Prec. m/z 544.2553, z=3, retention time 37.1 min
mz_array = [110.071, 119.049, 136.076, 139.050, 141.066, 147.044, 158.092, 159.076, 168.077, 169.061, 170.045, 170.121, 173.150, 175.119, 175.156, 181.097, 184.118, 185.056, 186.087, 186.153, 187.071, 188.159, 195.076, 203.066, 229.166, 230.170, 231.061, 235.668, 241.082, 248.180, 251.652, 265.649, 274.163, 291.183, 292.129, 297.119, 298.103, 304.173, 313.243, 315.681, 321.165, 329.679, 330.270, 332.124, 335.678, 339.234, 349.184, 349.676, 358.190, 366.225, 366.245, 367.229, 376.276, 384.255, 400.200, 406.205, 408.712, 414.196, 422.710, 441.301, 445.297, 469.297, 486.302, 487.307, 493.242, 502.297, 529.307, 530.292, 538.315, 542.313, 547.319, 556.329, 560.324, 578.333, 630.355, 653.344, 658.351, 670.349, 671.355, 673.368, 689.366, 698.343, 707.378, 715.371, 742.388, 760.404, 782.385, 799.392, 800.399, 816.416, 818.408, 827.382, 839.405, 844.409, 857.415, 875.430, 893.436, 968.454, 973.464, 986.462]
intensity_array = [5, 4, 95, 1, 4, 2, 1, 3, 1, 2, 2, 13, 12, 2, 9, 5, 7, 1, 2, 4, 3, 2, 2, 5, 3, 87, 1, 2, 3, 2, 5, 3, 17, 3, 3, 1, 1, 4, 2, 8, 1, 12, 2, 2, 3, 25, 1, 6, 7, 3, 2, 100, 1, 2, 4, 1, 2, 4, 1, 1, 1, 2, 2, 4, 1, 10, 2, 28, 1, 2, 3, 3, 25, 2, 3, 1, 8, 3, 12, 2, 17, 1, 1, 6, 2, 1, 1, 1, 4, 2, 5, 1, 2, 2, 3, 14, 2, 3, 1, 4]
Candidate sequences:
* (tmt)-HYQGEEK(tmt)S(ph)D | 0.99
Modifications: a TMT 6/10/11-plex tag on the N-terminus, a TMT 6/10/11-plex tag on K7 and phosphorylation on S8; Monoisotopic mass: 1629.7442 Da; Intensity explained: 72%; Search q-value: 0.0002; Taxon: Homo sapiens; Observed mass: 1629.744 Da; Residues the ladder does not order: K7-D9
Peak labels: 367.23 is b1; 136.08 is imm Y; 230.17 is whole tag; 530.29 is b2; 339.23 is a1; 560.32 is y3-H3PO4; 689.37 is y4-H3PO4; 875.43 is y6-H3PO4; 329.68 is b3 2+; 502.30 is a2; 658.35 is b3; 358.19 is b4 2+; 184.12 is b1 2+; 349.68 is b4-NH3 2+; 715.37 is b4; 203.07 is y2-H3PO4; 110.07 is imm H; 818.41 is y5-H3PO4; 487.31 is EK(tmt) internal; 414.20 is b5-NH3 2+; 187.07 is GE internal; 265.65 is b2 2+; 159.08 is GE-CO internal; 630.36 is a3; 292.13 is YQ internal; 844.41 is b5; 169.06 is GE-H2O internal; 816.42 is a5; 186.09 is QG internal; 673.37 is GEEK(tmt) internal; 469.30 is EK(tmt)-H2O internal; 422.71 is b5 2+; 321.17 is b3-NH3 2+; 698.34 is b4-NH3; 158.09 is QG-CO internal; 973.46 is b6; 349.18 is b4-H2O 2+; 827.38 is b5-NH3

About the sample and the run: The sample was obtained from Homo sapiens. Experimental condition: strain: HuCCT1; material: biliary tract cancer cells; extract: IMAC phosphopeptide enrichment. Protein cleavage by trypsin. MS instrument: Q Exactive.